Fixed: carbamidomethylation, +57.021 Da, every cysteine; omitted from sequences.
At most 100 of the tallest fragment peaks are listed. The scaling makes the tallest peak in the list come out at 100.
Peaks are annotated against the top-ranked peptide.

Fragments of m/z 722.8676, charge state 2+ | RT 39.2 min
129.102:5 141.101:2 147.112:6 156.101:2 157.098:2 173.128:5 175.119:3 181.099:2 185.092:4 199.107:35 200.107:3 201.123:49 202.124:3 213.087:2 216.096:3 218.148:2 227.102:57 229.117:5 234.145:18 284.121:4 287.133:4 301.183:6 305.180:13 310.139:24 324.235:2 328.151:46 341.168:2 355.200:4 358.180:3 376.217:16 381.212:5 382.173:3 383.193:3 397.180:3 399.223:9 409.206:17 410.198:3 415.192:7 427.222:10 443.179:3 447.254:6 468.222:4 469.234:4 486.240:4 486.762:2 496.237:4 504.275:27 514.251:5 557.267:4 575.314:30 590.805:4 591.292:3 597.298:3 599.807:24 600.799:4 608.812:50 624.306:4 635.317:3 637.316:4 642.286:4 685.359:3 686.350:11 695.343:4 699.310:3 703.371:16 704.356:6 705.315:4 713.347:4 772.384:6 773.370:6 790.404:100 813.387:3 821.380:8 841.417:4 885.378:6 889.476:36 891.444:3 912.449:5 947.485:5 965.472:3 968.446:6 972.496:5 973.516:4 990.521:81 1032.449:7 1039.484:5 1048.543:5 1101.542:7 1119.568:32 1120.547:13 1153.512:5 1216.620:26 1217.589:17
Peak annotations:
y1: 147.11
y2: 234.15
y3: 305.18
y4: 376.22
y5: 447.25
y6: 504.28
y7: 575.31
y8: 703.37
y9: 790.40
y10: 889.48
y11: 990.52
y12: 1119.57
y13: 1216.62
y13^2: 608.81
b2: 229.12
y1-18: 129.10
y8-18: 685.36
y8-17: 686.35
y9-18: 772.38
y9-17: 773.37
y11-18: 972.50
y11-18^2: 486.76
y12-18: 1101.54
y13-18^2: 599.81
b6-18: 637.32
a2: 201.12
int. PE-28: 199.11
int. SQ: 216.10
int. PE: 227.10
int. SQA: 287.13
int. PET-18: 310.14
int. PET: 328.15
int. PETV: 427.22
int. PETVS: 514.25
Best match: DIPETVSQAGAAASK (confidence 0.99)
Mods: none; Calculated mass: 1443.7205 Da; Neutral mass: 1443.721 Da

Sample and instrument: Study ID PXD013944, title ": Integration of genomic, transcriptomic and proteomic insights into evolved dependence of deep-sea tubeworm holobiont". Conditions of this sample: organism: Paraescarpia echinospica with endosymbiont; material: trophosome; setting: deep-sea cold seep. Proteins were subjected to digestion with trypsin. Spectra from LTQ Orbitrap.